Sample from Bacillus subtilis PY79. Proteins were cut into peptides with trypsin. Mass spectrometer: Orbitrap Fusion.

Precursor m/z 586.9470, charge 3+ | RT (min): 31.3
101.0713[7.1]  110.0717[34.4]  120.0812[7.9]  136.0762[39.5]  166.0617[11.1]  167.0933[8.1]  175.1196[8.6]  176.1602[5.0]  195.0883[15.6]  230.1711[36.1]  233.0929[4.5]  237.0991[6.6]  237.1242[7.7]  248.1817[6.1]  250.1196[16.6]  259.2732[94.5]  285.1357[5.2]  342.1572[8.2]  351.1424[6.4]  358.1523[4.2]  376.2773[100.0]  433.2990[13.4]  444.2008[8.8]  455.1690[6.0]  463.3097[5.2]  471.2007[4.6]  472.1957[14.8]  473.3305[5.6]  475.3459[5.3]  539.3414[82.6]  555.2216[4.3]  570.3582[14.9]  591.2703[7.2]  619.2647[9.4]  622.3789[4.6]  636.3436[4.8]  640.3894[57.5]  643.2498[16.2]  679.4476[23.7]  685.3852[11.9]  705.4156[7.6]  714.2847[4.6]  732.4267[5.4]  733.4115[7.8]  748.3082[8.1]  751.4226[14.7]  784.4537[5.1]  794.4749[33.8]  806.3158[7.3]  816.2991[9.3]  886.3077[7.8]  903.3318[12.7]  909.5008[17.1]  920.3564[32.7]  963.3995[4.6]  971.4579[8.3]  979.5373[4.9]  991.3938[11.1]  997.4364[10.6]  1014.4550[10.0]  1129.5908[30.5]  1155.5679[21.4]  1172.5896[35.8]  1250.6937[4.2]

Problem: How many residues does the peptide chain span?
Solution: A total of 13 residues.

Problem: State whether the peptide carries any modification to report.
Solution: Yes. Modification entry: a TMT 6/10/11-plex tag on K13.

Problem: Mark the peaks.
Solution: 376.28 = y1, 539.34 = y2, 640.39 = y3, 136.08 = Imm-Y, 230.17 = cleaved tag, 110.07 = Imm-H, 920.36 = b8, 250.12 = a2, 195.09 = int. GH, 472.20 = b4, 751.42 = y4-NH3, 903.33 = b8-NH3, 991.39 = b9, 619.26 = b5, 444.20 = a4, 342.16 = int. GHF, 167.09 = int. GH-CO, 748.31 = b6, 120.08 = Imm-F, 591.27 = a5, 101.07 = Imm-Q, 455.17 = b4-NH3, 285.14 = int. HF, 471.20 = int. GHFE, 963.40 = a9, 622.38 = y3-H2O, 358.15 = int. YGH

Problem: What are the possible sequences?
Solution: NYGHFEGDAQTYK[+229.1629]
Probability: 99%